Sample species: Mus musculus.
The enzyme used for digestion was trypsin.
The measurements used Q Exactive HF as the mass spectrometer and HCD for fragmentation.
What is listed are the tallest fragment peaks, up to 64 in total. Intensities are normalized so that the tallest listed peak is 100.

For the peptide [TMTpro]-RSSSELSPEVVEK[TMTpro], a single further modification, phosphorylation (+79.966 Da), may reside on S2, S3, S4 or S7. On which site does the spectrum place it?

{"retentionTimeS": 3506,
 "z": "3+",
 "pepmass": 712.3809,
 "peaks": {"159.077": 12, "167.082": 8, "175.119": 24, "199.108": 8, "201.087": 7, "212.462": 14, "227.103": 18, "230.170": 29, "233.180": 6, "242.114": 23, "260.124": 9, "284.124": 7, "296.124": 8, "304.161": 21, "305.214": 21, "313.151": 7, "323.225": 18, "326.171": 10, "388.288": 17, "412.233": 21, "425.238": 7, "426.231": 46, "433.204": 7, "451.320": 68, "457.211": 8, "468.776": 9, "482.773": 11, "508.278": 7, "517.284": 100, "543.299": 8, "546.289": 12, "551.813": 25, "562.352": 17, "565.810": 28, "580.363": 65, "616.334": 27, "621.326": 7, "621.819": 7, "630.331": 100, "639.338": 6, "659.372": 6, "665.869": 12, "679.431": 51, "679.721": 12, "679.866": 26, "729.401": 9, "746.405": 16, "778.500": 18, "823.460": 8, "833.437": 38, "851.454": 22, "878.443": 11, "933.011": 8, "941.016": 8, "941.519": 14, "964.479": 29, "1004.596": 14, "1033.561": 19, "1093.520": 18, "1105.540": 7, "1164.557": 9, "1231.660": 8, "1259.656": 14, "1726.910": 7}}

The signal assigned to b5(2+) at 426.231, b6(2+) at 482.773 and b5 at 851.454 is compatible with S7 and not with S4. Compatible with b5(2+) at 426.231, b6(2+) at 482.773 and b5 at 851.454: S7. Not compatible: S3. Ion(s) b5(2+) at 426.231, b6(2+) at 482.773 and b5 at 851.454: match for S7, no match for S2. The modified site is S7, giving [TMTpro]-RSSSELS[Phospho]PEVVEK[TMTpro].

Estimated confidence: 99%
Peak labels: 517.284: b7-H3PO4(2+), 630.331: b9-H3PO4(2+), 451.320: y1, 580.363: y2, 679.431: y3, 426.231: b5(2+), 833.437: b5-H2O, 565.810: b8-H3PO4(2+), 679.866: b10-H3PO4(2+), 851.454: b5, 305.214: tag ion, 1033.561: b7-H3PO4, 227.103: int. PE, 778.500: y4, 562.352: y2-H2O, 1004.596: y6, 1259.656: b9-H3PO4, 679.721: parent-H3PO4(3+), 482.773: b6(2+), 326.171: int. PEV, 729.401: b11-H3PO4(2+), 823.460: a5, 199.108: int. PE-CO, 425.238: int. PEVV